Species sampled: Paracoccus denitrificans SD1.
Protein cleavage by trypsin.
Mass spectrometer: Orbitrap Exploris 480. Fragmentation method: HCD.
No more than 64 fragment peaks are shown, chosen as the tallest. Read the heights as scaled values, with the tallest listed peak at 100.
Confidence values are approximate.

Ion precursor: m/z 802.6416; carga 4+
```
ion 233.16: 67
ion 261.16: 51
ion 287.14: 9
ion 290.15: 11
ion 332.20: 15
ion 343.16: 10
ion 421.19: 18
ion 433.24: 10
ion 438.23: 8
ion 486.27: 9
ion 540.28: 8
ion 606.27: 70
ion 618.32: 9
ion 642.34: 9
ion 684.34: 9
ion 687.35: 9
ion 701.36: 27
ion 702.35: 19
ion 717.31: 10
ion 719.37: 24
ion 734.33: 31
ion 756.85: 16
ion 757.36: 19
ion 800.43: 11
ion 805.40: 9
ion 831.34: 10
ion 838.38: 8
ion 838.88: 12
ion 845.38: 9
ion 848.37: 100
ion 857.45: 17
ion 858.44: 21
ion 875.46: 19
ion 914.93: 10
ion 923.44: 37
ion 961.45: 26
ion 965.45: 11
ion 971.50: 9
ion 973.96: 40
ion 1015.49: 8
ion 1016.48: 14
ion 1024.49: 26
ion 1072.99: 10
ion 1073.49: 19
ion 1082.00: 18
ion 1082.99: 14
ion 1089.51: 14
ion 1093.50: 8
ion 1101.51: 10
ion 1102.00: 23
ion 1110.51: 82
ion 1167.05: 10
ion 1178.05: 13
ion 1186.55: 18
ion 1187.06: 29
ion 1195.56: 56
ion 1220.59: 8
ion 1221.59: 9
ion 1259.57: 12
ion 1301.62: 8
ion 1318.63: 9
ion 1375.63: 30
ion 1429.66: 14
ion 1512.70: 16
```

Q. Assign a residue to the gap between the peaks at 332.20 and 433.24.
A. The residue matching the gap of 101.04 is threonine (T), residue mass 101.05.

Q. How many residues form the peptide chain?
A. It has 30 residues.

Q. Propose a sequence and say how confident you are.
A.
1. LFATANTVGLGDTTGLYHGTQQINQGQMDR, almost certain

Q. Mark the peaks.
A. a2 at 233.16, b2 at 261.16, internal TAN at 287.14, y2 at 290.15, b3 at 332.20, internal GLGD at 343.16, y3 at 421.19, b4 at 433.24, b5-H2O at 486.27, y5 at 606.27, b6 at 618.32, b7-H2O at 701.36, b7-NH3 at 702.35, b7 at 719.37, y6 at 734.33, y13^2 at 756.85, y13^2 13C at 757.36, b8-H2O at 800.43, y7-NH3 at 831.34, y14^2 at 838.38, y14^2 13C at 838.88, y7 at 848.37, b9-H2O at 857.45, b9-NH3 at 858.44, b9 at 875.46, y16-NH3^2 at 914.93, y16^2 at 923.44, y8 at 961.45, y17-NH3^2 at 965.45, y17^2 at 973.96, y18-H2O^2 at 1015.49, y18^2 at 1024.49, y19-H2O^2 at 1072.99, y19-NH3^2 at 1073.49, y19^2 at 1082.00, y9 at 1089.51, y20-H2O^2 at 1101.51, y20-NH3^2 at 1102.00, y20^2 at 1110.51, y21^2 at 1167.05, y22-H2O^2 at 1186.55, y22-H2O^2 13C at 1187.06, y22^2 at 1195.56, y11 at 1318.63, y12 at 1375.63, y13 at 1512.70

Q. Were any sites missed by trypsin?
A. No, none.

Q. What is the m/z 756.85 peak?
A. The peak at m/z 756.85 is the ion y13^2, which here means the last 13 residues (HGTQQINQGQMDR), charge 2+.